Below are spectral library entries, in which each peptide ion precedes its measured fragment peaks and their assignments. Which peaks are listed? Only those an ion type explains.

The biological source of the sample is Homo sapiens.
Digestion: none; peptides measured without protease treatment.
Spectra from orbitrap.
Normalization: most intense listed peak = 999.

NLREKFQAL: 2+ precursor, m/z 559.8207
<pre>
* 84.045 -> 151 <immonium E-H2O>
* 84.081 -> 491 <immonium K-NH3>
* 86.097 -> 869 <immonium L/I>
* 87.056 -> 131 <a1>
* 101.072 -> 187 <immonium Q>
* 102.056 -> 84 <immonium E>
* 120.081 -> 999 <immonium F>
* 132.102 -> 249 <y1>
* 200.140 -> 342 <a2>
* 203.139 -> 175 <y2>
* 228.135 -> 91 <b2>
* 313.189 -> 88 <y3-H2O>
* 314.170 -> 25 <y3-NH3>
* 347.173 -> 39 <FQA internal>
* 384.236 -> 88 <b3>
* 485.273 -> 70 <b8-H2O 2+>
* 496.250 -> 25 <b4-NH3>
* 513.281 -> 168 <b4>
* 641.374 -> 345 <b5>
* 770.435 -> 410 <b6-H2O>
* 771.424 -> 57 <b6-NH3>
* 788.445 -> 305 <b6>
* 874.474 -> 25 <y7-NH3>
* 899.482 -> 133 <b7-NH3>
* 916.498 -> 276 <b7>
* 959.541 -> 232 <a8>
* 970.516 -> 43 <b8-NH3>
* 987.539 -> 146 <b8>
</pre>
P(correct): 99%

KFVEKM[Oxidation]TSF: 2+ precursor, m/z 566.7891
<pre>
* 84.045 -> 104 <immonium E-H2O>
* 84.081 -> 999 <immonium K-NH3>
* 101.107 -> 88 <a1>
* 102.055 -> 86 <immonium E>
* 120.081 -> 328 <immonium F>
* 166.086 -> 296 <y1>
* 235.107 -> 46 <y2-H2O>
* 253.118 -> 110 <y2>
* 258.160 -> 29 <b2-H2O>
* 259.145 -> 27 <b2-NH3>
* 276.170 -> 76 <b2>
* 357.225 -> 59 <b3-H2O>
* 358.216 -> 23 <b3-NH3>
* 375.237 -> 85 <b3>
* 475.241 -> 35 <b8-H2O 2+>
* 487.249 -> 22 <b4-NH3>
* 504.276 -> 59 <b4>
* 629.292 -> 90 <y5>
* 758.341 -> 90 <y6>
* 839.408 -> 24 <y7-H2O>
* 857.410 -> 180 <y7>
* 940.472 -> 141 <y8-CH4SO>
* 1004.482 -> 173 <y8>
</pre>
P(correct): 99%

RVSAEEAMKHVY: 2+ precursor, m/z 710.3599
<pre>
* 136.076 -> 80 <immonium Y>
* 182.082 -> 51 <y1>
* 209.140 -> 180 <HV-CO internal>
* 237.135 -> 340 <HV internal>
* 281.149 -> 54 <y2>
* 365.230 -> 23 <KHV internal>
* 418.209 -> 276 <y3>
* 543.285 -> 40 <b5>
* 546.304 -> 16 <y4>
* 672.327 -> 57 <b6>
* 743.373 -> 72 <b7>
* 846.418 -> 63 <a8>
* 874.411 -> 198 <b8>
* 985.479 -> 54 <b9-NH3>
* 1002.506 -> 999 <b9>
* 1111.566 -> 55 <a10>
* 1121.554 -> 960 <b10-H2O>
* 1139.564 -> 131 <b10>
* 1210.632 -> 198 <a11>
* 1238.630 -> 455 <b11>
</pre>
P(correct): 99%